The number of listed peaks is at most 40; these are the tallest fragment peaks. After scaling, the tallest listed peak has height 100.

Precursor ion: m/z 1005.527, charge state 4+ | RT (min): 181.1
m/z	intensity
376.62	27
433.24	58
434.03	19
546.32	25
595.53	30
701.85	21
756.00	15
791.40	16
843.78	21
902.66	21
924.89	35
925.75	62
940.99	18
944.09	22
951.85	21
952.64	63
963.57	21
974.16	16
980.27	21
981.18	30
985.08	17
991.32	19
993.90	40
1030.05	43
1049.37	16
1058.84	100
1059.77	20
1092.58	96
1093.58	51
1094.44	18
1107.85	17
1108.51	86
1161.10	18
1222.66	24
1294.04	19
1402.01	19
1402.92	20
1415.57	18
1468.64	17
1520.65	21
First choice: (tmt)-GILDYTAEPIVSSDIVGC(cam)QASSIFDGLSTM(ox)VIGK(tmt) via the M+1 peak - 0.90
Modified residues: a TMT 6/10/11-plex tag on the N-terminus, carbamidomethylation on C18, oxidation on M30 and a TMT 6/10/11-plex tag on K34
Elemental formula: C171[13C]8H291N39[15N]2O58S2
Monoisotopic mass: 4017.0732 Da
Explained intensity: 43%
Source protein: Glyceraldehyde-3-phosphate dehydrogenase (GAPDH3, A0SNX1)
Position in protein: 286-319
Protein's organism: Paratrimastix pyriformis
Observed mass: 4018.079 Da (M+1 peak)
Order taken from the database: G1-Y5, T6-A7, I10-I15, C18-V31, G33-K34
Peak assignments: [(433.24, "y2"), (546.32, "y3"), (1030.05, "y17²⁺"), (1058.84, "y18²⁺"), (1108.51, "y19²⁺"), (1415.57, "y25²⁺"), (791.40, "b5"), (963.57, "b7"), (1092.58, "b8"), (595.53, "b9²⁺"), (902.66, "b15²⁺"), (980.27, "y7 or b17²⁺")]

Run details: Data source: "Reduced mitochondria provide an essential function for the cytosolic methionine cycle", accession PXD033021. organism=Paratrimastix pyriformis. Conditions of this sample: material: cells; tmt channels: differential centrifugation subcellular fractions (LOPIT). Digested with trypsin. Instrument: Orbitrap Fusion (fragmentation by CID). The fragment scans are low resolution (about ±0.5 m/z).